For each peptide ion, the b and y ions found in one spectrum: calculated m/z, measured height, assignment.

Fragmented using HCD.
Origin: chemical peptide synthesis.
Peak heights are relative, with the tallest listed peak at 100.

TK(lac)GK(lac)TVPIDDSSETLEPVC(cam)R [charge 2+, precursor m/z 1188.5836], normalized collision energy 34
175.119 : 72.8 "y(1)",
302.171 : 100.0 "b(2)",
359.193 : 86.9 "b(3)",
559.309 : 59.3 "b(4)"

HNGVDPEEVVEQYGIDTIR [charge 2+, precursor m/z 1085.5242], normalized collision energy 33
175.119 : 20.5 "y(1)",
252.109 : 48.2 "b(2)",
288.203 : 4.5 "y(2)",
309.131 : 9.7 "b(3)",
389.251 : 19.6 "y(3)",
408.199 : 18.2 "b(4)",
504.278 : 4.1 "y(4)",
523.226 : 69.2 "b(5)",
674.383 : 8.3 "y(6)",
749.321 : 4.4 "b(7)",
837.446 : 11.7 "y(7)",
965.505 : 9.2 "y(8)",
977.432 : 7.5 "b(9)",
1076.501 : 5.1 "b(10)",
1094.548 : 14.8 "y(9)",
1193.616 : 19.5 "y(10)",
1205.543 : 5.0 "b(11)",
1292.684 : 12.6 "y(11)",
1421.727 : 8.5 "y(12)",
1647.822 : 100.0 "y(14)",
1762.849 : 15.5 "y(15)",
1861.918 : 3.8 "y(16)",
1918.939 : 11.2 "y(17)"

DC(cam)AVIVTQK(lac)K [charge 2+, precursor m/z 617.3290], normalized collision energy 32
147.113 : 12.6 "y(1)",
347.229 : 38.0 "y(2)",
394.747 : 1.5 "y(6)++",
446.170 : 0.3 "b(4)",
475.287 : 9.9 "y(3)",
576.335 : 62.5 "y(4)",
675.404 : 76.9 "y(5)",
788.488 : 100.0 "y(6)",
887.556 : 41.8 "y(7)",
958.593 : 37.4 "y(8)"

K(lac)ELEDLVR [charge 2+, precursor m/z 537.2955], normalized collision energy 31
175.119 : 24.8 "y(1)",
274.187 : 6.2 "y(2)",
330.166 : 40.0 "b(2)",
372.716 : 0.9 "y(6)++",
387.271 : 22.9 "y(3)",
437.237 : 0.1 "y(7)++",
443.250 : 12.5 "b(3)",
502.298 : 17.1 "y(4)",
572.293 : 3.1 "b(4)",
631.341 : 39.7 "y(5)",
687.320 : 1.3 "b(5)",
744.425 : 100.0 "y(6)",
800.404 : 1.0 "b(6)",
873.468 : 38.6 "y(7)",
899.472 : 0.5 "b(7)"

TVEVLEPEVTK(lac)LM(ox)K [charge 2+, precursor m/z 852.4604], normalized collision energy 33
147.113 : 31.4 "y(1)",
201.123 : 81.0 "b(2)",
294.148 : 8.7 "y(2)",
330.166 : 77.7 "b(3)",
407.232 : 14.4 "y(3)",
429.234 : 35.3 "b(4)",
542.318 : 6.8 "b(5)",
708.396 : 16.6 "y(5)",
1033.560 : 100.0 "y(8)",
1162.602 : 17.9 "y(9)",
1275.687 : 16.7 "y(10)",
1374.755 : 10.2 "y(11)"

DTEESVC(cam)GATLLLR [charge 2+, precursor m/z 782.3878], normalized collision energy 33
175.119 : 66.8 "y(1)",
217.082 : 35.8 "b(2)",
288.203 : 9.0 "y(2)",
346.124 : 13.7 "b(3)",
401.287 : 7.2 "y(3)",
452.258 : 1.8 "y(8)++",
475.167 : 4.3 "b(4)",
514.371 : 4.6 "y(4)",
562.199 : 3.7 "b(5)",
615.419 : 12.4 "y(5)",
686.456 : 7.0 "y(6)",
743.477 : 36.9 "y(7)",
903.508 : 100.0 "y(8)",
1002.576 : 34.5 "y(9)",
1089.609 : 50.6 "y(10)",
1218.651 : 18.6 "y(11)",
1347.694 : 4.2 "y(12)"

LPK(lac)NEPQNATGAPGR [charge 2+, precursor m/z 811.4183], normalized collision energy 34
175.119 : 4.2 "y(1)",
211.144 : 4.4 "b(2)",
232.140 : 1.7 "y(2)",
315.172 : 4.9 "y(7)++",
329.193 : 31.5 "y(3)",
400.230 : 4.3 "y(4)",
411.260 : 20.0 "b(3)",
457.252 : 11.3 "y(5)",
484.749 : 2.5 "y(10)++",
525.303 : 8.0 "b(4)",
558.299 : 12.3 "y(6)",
629.337 : 7.4 "y(7)",
654.346 : 13.1 "b(5)",
706.350 : 1.2 "y(13)++",
743.379 : 8.0 "y(8)",
754.876 : 27.3 "y(14)++",
871.438 : 4.4 "y(9)",
879.457 : 0.9 "b(7)",
968.491 : 100.0 "y(10)",
993.500 : 1.0 "b(8)",
1064.537 : 1.6 "b(9)",
1097.533 : 17.8 "y(11)",
1165.585 : 0.7 "b(10)",
1211.576 : 43.9 "y(12)",
1293.643 : 1.4 "b(12)",
1411.692 : 18.1 "y(13)",
1508.745 : 2.4 "y(14)"

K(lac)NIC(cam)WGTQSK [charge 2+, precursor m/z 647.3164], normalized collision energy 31
147.113 : 30.6 "y(1)",
234.145 : 21.1 "y(2)",
315.166 : 100.0 "b(2)",
362.203 : 10.8 "y(3)",
387.684 : 3.2 "b(5)++",
416.195 : 1.9 "b(6)++",
428.250 : 50.2 "b(3)",
433.695 : 1.8 "y(7)++",
463.251 : 13.9 "y(4)",
520.273 : 58.9 "y(5)",
547.258 : 1.6 "y(9)++",
574.264 : 2.5 "b(9)++",
706.352 : 54.6 "y(6)",
831.382 : 1.3 "b(6)",
932.429 : 0.7 "b(7)",
1093.510 : 0.9 "y(9)"

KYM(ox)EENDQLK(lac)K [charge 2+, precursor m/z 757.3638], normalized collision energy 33
147.113 : 61.2 "y(1)",
292.166 : 17.3 "b(2)",
347.229 : 100.0 "y(2)",
439.201 : 6.0 "b(3)",
460.313 : 22.3 "y(3)",
463.682 : 10.2 "b(7)++",
568.244 : 9.2 "b(4)",
588.372 : 26.1 "y(4)",
693.316 : 8.1 "y(10)++",
697.286 : 8.9 "b(5)",
703.398 : 12.2 "y(5)",
811.329 : 5.6 "b(6)",
817.441 : 22.9 "y(6)",
926.356 : 24.6 "b(7)",
946.484 : 20.3 "y(7)",
1054.415 : 28.3 "b(8)",
1075.527 : 36.7 "y(8)",
1167.499 : 30.3 "b(9)",
1222.562 : 22.1 "y(9)",
1367.615 : 6.1 "b(10)",
1385.625 : 26.2 "y(10)"

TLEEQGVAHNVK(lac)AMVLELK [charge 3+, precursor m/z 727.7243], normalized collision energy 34
147.113 : 46.5 "y(1)",
215.139 : 100.0 "b(2)",
260.197 : 49.2 "y(2)",
344.182 : 18.7 "b(3)",
389.239 : 15.4 "y(3)",
502.324 : 22.4 "y(4)",
601.392 : 16.5 "y(5)",
677.382 : 14.7 "y(11)++",
712.900 : 17.7 "y(12)++",
732.432 : 18.6 "y(6)",
790.945 : 33.5 "y(14)++",
803.470 : 33.4 "y(7)",
919.496 : 16.6 "y(16)++",
984.017 : 29.7 "y(17)++",
1003.586 : 29.8 "y(8)",
1102.654 : 20.7 "y(9)",
1216.697 : 26.2 "y(10)",
1353.756 : 17.6 "y(11)",
1424.793 : 14.9 "y(12)"

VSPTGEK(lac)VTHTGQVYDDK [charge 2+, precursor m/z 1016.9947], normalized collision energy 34
147.113 : 33.1 "y(1)",
187.108 : 5.1 "b(2)",
262.140 : 76.9 "y(2)",
377.167 : 42.6 "y(3)",
442.230 : 6.4 "b(5)",
540.230 : 61.6 "y(4)",
571.272 : 4.2 "b(6)",
605.309 : 4.6 "b(11)++",
639.298 : 20.6 "y(5)",
731.862 : 14.2 "y(12)++",
771.388 : 17.3 "b(7)",
824.378 : 34.5 "y(7)",
824.894 : 20.7 "y(14)++",
870.457 : 15.5 "b(8)",
875.418 : 14.8 "y(15)++",
923.945 : 100.0 "y(16)++",
925.426 : 51.8 "y(8)",
967.461 : 17.3 "y(17)++",
971.504 : 5.6 "b(9)",
1062.485 : 41.8 "y(9)",
1108.563 : 7.9 "b(10)",
1163.533 : 74.5 "y(10)",
1209.611 : 12.7 "b(11)",
1262.601 : 40.7 "y(11)",
1394.691 : 12.7 "b(13)",
1462.717 : 27.0 "y(12)",
1493.759 : 7.7 "b(14)",
1591.760 : 9.4 "y(13)",
1648.781 : 19.0 "y(14)",
1749.829 : 10.2 "y(15)",
1771.850 : 6.7 "b(16)",
1846.882 : 6.2 "y(16)"